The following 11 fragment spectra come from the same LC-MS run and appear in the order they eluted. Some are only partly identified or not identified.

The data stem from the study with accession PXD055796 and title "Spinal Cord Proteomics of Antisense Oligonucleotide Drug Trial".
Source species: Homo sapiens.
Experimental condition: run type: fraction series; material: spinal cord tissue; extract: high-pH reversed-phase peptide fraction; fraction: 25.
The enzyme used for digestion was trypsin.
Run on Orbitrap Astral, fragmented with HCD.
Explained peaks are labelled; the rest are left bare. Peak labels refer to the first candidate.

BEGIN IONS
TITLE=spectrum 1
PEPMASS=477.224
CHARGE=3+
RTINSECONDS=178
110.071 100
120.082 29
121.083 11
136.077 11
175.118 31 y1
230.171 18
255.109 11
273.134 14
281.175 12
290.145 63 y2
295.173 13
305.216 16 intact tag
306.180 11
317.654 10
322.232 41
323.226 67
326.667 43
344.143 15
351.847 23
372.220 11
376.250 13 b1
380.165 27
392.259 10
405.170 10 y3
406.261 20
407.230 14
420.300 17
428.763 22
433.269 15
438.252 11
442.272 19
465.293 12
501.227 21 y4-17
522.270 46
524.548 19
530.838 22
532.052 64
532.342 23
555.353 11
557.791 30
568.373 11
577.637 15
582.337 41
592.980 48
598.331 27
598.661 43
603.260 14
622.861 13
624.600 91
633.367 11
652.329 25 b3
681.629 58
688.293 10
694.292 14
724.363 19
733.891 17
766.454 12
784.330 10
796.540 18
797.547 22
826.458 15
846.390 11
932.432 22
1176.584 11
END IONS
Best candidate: (tmtpro)-AEM(ox)MELN(deam)DR
Reliability: 40%
Close rivals: anything else (60%)

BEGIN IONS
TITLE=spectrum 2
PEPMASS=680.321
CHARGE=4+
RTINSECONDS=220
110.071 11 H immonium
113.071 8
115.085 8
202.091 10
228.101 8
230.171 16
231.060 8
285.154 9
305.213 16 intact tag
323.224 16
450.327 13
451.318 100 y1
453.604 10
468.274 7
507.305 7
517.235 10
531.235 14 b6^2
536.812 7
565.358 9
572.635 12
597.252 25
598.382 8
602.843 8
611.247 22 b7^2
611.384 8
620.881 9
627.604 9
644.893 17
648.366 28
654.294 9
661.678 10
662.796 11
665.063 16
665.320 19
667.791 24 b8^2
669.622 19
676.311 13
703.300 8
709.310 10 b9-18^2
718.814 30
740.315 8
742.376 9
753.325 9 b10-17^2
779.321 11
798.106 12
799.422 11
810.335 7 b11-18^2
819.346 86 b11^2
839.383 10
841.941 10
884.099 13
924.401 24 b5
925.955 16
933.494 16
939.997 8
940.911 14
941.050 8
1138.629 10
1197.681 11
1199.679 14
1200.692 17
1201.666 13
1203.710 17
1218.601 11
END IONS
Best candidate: (tmtpro)-C(cam)SQEDHC(cam)LTSDLEDDRK(tmtpro) picked at isotope +2
Reliability: 30%
Close rivals: anything else (70%)

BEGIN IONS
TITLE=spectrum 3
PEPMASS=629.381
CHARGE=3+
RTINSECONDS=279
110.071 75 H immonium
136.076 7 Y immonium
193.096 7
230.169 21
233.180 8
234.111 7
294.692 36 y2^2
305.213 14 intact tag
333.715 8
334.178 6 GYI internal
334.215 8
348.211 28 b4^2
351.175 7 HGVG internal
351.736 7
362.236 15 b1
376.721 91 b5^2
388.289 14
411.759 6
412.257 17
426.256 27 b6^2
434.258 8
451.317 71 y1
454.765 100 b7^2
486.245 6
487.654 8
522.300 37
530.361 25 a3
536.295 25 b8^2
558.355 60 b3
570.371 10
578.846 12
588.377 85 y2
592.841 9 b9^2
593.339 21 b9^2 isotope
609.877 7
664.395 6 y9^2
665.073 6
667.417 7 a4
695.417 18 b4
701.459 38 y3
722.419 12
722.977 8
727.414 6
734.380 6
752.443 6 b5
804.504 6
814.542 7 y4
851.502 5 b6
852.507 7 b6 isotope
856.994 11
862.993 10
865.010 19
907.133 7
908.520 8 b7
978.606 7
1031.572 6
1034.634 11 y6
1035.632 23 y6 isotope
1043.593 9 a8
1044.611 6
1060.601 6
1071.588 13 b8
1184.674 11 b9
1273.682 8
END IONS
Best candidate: (tmtpro)-GPVHGVGYILHK(tmtpro) picked at isotope +1
Reliability: 99%

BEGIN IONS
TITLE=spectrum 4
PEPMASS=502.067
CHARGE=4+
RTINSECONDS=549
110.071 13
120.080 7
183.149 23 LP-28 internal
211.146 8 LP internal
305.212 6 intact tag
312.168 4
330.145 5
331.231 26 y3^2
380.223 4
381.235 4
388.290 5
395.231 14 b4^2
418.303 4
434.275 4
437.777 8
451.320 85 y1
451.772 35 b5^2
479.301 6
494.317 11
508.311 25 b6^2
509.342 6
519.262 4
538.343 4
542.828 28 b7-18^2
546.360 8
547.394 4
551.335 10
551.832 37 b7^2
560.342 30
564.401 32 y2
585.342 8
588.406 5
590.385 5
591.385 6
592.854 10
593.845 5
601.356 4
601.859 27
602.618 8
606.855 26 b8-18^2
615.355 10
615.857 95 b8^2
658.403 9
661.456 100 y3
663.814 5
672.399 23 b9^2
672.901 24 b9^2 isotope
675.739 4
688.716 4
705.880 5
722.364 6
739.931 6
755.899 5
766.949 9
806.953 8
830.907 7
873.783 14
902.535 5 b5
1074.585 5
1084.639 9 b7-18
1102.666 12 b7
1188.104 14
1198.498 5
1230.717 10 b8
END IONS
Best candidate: (tmtpro)-RAQEILSQLPIK(tmtpro) picked at isotope +1
Reliability: 99%

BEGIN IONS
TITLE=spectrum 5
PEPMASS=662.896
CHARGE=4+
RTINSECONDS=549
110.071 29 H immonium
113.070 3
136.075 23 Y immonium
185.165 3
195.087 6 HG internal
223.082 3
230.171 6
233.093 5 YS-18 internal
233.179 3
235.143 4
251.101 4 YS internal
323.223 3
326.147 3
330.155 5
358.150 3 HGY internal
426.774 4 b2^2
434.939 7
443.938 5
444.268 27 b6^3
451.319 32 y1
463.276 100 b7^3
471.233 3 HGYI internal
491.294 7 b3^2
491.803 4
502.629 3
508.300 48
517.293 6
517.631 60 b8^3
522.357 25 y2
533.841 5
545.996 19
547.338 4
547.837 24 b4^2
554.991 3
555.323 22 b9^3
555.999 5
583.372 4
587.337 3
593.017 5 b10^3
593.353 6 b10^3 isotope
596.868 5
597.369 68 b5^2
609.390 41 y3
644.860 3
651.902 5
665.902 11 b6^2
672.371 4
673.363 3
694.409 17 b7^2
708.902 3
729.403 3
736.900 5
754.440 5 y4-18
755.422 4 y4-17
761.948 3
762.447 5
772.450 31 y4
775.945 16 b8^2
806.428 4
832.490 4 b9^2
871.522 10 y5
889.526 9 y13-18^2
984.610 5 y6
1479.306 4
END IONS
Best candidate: (tmtpro)-K(tmtpro)DELVHGYILVYSAK(tmtpro) picked at isotope +1
Reliability: 99%

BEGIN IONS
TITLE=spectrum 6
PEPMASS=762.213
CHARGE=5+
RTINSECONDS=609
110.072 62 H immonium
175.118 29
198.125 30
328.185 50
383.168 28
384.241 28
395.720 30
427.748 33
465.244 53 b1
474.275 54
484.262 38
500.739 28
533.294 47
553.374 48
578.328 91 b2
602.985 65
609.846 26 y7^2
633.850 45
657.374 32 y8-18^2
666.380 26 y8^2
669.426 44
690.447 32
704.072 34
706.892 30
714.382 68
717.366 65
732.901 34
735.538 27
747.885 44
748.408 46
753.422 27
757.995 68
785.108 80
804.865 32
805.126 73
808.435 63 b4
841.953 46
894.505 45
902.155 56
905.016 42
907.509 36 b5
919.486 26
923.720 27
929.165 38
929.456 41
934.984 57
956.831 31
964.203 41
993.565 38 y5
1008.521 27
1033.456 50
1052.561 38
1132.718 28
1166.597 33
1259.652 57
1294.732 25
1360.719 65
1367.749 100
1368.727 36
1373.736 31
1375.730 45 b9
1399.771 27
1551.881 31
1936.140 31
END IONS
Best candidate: (tmtpro)-C(cam)IVMVPQWGTHQTVHLPGQLPQHEYLK(tmtpro) picked at isotope +2
Reliability: 85%
Close rivals: anything else (15%)

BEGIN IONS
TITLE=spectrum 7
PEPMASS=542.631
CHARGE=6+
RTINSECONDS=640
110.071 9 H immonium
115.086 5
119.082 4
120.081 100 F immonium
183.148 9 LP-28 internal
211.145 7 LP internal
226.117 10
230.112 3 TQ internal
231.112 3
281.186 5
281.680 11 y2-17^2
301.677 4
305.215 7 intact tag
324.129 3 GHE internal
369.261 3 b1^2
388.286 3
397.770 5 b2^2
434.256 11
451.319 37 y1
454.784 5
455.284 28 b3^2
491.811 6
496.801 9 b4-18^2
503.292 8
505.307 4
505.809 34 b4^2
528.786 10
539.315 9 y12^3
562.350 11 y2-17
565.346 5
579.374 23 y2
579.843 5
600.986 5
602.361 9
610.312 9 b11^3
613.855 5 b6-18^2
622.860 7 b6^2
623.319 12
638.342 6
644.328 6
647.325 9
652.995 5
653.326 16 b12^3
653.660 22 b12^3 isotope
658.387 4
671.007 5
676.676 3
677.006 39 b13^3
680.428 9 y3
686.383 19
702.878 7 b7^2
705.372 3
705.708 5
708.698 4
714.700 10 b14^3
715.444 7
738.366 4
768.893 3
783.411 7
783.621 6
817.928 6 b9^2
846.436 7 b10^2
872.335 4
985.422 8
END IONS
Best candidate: (tmtpro)-K(tmtpro)GDTFSC(cam)MVGHEALPLAFTQK(tmtpro) picked at isotope +1
Reliability: 99%

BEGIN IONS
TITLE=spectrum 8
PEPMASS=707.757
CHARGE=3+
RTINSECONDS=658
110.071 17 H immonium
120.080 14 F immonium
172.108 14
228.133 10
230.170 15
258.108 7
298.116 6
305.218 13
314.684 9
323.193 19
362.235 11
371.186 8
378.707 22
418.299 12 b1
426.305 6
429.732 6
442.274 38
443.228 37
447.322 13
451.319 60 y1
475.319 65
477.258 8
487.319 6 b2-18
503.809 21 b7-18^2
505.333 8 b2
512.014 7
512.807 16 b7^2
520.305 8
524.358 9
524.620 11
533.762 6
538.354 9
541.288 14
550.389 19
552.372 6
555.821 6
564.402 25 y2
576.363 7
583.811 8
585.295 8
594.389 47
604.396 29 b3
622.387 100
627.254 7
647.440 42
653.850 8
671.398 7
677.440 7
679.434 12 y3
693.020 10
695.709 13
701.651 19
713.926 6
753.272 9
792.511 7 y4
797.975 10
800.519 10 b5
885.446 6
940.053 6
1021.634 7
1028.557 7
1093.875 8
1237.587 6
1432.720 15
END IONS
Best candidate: (tmtpro)-ISVPVHSFASLN(deam)IK(tmtpro)
Reliability: 99%

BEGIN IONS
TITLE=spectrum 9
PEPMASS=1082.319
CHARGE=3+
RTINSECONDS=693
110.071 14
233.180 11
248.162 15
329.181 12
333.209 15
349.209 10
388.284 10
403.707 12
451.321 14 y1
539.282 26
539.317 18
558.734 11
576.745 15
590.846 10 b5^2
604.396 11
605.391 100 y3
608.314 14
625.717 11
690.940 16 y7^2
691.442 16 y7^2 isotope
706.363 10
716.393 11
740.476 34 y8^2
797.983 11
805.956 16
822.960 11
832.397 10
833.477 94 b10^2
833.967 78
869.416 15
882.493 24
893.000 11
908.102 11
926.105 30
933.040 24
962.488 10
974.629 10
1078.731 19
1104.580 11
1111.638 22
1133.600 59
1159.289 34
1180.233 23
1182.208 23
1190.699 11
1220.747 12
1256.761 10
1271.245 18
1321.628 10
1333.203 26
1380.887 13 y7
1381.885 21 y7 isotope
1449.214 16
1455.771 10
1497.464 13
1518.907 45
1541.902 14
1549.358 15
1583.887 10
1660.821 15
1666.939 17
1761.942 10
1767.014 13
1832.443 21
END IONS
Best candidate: (tmtpro)-K(tmtpro)AQDEGLLSDVVPFK(tmtpro)VPGK(tmtpro) picked at isotope +1
Reliability: 85%
Close rivals: anything else (15%)

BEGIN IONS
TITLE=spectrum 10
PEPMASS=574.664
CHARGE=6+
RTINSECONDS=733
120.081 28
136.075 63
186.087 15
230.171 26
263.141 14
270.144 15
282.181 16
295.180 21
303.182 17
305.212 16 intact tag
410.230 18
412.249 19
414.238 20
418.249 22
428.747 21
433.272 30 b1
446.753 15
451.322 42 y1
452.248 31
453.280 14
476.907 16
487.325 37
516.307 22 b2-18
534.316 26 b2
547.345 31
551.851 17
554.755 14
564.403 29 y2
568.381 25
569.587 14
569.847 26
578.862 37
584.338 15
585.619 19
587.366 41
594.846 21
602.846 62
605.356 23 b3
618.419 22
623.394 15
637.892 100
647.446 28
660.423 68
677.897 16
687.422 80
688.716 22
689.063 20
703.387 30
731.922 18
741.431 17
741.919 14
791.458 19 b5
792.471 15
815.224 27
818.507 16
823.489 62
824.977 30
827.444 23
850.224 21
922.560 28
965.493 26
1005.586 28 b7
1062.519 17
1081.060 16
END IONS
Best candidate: (tmtpro)-QTASVTLQAIAAQNAAVQAVNAHSNILK(tmtpro) picked at isotope +2
Reliability: 90%

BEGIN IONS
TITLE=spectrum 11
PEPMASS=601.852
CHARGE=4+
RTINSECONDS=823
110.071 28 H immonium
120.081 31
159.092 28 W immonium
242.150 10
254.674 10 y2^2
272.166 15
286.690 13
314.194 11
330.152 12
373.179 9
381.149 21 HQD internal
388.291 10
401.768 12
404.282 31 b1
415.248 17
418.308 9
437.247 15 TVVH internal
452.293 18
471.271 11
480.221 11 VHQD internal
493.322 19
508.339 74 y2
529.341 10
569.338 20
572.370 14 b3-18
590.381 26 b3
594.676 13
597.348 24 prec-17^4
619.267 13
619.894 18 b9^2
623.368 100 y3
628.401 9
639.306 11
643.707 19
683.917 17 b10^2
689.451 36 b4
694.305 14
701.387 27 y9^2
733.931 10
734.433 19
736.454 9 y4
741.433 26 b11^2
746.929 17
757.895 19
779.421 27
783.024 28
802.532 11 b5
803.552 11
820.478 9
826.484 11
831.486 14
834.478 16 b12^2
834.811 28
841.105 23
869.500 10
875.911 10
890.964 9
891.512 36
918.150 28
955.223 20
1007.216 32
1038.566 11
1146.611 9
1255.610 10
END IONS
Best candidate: (tmtpro)-VVSVLTVVHQDWLN(deam)GK(tmtpro) picked at isotope +1
Reliability: 90%